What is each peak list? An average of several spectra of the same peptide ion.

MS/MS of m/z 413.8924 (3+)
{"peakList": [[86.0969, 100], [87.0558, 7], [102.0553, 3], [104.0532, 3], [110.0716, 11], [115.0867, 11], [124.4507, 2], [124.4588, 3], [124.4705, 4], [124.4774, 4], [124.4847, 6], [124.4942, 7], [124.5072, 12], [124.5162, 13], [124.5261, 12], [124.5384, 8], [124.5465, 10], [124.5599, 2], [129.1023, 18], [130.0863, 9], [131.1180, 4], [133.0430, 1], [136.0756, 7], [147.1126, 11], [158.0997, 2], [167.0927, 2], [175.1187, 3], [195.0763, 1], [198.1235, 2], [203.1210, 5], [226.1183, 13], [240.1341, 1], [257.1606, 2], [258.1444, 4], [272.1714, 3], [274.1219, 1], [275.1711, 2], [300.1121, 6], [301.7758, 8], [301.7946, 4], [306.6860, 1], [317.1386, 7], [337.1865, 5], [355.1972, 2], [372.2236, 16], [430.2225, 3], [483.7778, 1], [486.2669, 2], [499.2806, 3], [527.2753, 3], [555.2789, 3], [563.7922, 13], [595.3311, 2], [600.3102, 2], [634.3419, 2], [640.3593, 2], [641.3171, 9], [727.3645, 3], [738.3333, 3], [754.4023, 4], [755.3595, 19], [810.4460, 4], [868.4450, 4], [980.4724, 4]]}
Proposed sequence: IC[Carbamidomethyl]RPLNNPQK - very strong
Elemental formula: C52H90N18O15S
Calculated monoisotopic mass: 1238.6554 Da
Backbone bonds with an ion: 9 of 9
Protein's organism: Escherichia coli
Ions assigned: y1 (147.1126); y2 (275.1711); y3 (372.2236); y4 (486.2669); y5 (600.3102); y7 (810.4460); y8 2+ (483.7778); y9 2+ (563.7922); b2 (274.1219); b3 (430.2225); b4 (527.2753); b5 (640.3593); b6 (754.4023); b7 (868.4450); y1-H2O (129.1023); y1-NH3 (130.0863); y2-H2O (257.1606); y2-NH3 (258.1444); y3-NH3 (355.1972); y9-NH3 2+ (555.2789); a4 (499.2806); internal PQ-CO (198.1235); internal PQ (226.1183); internal C[Carbamidomethyl]R (317.1386); immonium L/I (86.0969); immonium N (87.0558); immonium C(cam) (133.0430)

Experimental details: The sample was sourced from Escherichia coli. The technique used to fragment the peptides was HCD.